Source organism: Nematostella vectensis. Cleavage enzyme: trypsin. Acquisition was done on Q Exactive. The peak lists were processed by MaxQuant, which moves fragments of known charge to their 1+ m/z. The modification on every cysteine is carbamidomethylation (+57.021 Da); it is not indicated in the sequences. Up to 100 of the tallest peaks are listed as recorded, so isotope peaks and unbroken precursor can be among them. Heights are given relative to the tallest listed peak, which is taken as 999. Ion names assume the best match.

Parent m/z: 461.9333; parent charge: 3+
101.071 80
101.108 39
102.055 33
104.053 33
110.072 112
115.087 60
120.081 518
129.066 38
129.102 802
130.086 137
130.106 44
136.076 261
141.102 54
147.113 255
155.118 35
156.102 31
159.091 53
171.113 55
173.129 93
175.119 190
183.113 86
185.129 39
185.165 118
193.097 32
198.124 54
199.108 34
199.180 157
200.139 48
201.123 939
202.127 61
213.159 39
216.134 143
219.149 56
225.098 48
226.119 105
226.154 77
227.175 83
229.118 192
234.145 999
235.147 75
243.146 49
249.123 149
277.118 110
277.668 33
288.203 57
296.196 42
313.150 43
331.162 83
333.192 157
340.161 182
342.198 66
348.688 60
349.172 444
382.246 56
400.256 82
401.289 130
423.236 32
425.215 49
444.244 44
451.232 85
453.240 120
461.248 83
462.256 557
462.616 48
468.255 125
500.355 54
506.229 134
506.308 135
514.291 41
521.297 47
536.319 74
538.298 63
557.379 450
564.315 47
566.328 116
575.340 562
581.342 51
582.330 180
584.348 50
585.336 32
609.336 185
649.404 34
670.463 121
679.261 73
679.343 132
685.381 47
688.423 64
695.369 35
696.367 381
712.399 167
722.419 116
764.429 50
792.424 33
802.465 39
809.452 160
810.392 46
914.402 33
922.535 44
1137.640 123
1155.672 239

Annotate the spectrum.
101.071 imm(Q)
101.108 imm(K)
129.102 y1-H2O+
130.086 y1-NH3+
130.106 y1-H2O+ isotope
147.113 y1+
198.124 internal PQ-CO
199.180 internal LL-CO
201.123 a2+
202.127 a2+ isotope
216.134 y2-H2O+
226.119 internal PQ
226.154 internal KP
227.175 internal LL
229.118 b2+
234.145 y2+
235.147 y2+ isotope
331.162 y3-H2O+
340.161 internal PQN
348.688 b6++
349.172 y3+
444.244 y4-H2O+
468.255 internal KPQN
514.291 y9++
564.315 b5-H2O+
566.328 internal PQNLL
575.340 y5+
582.330 b5+
679.343 b6-NH3+
688.423 y6+
696.367 b6+
792.424 b7-NH3+
802.465 y7+
809.452 b7+
922.535 b8+
1155.672 y10+

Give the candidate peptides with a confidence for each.
* DLKPQNLLIDSK 0.99

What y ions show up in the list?
y1, y2, y3, y5, y6, y7, y9 and y10.

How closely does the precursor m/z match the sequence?
Calculation gives m/z 461.9329, hence an error of +0.8 ppm.

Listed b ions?
b2, b5, b6, b7 and b8.